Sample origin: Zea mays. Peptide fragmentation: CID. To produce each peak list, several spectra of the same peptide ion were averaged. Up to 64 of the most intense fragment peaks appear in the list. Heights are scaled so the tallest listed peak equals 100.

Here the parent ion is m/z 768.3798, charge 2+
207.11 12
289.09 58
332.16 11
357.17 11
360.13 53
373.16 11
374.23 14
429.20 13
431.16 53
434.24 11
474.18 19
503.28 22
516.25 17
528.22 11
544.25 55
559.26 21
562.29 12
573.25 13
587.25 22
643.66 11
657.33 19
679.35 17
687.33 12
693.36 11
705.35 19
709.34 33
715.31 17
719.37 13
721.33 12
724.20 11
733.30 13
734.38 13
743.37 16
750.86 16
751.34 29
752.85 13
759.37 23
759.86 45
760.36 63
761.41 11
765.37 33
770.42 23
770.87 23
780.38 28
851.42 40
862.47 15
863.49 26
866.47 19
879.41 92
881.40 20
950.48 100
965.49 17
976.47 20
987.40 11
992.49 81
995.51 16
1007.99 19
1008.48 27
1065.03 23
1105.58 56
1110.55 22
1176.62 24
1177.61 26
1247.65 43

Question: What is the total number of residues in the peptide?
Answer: Length: 13 residues.

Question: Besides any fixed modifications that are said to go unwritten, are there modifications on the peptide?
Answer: Yes, the following: carbamidomethylation on C1.

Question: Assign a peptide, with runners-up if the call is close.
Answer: C[Carbamidomethyl]QAALINFDELNK (99%)

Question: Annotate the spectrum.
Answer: {"b2": 289.09, "ELN internal": 357.17, "b3": 360.13, "y3": 374.23, "b4": 431.16, "y4": 503.28, "a5": 516.25, "b5": 544.25, "b6": 657.33, "y12-H2O++": 679.35, "precursor-H2O++": 759.37, "precursor-NH3++": 759.86, "precursor-NH3++ isotope": 760.36, "y6": 765.37, "y7": 879.41, "y8": 992.49, "y9": 1105.58, "y10": 1176.62, "y10 isotope": 1177.61, "y11": 1247.65}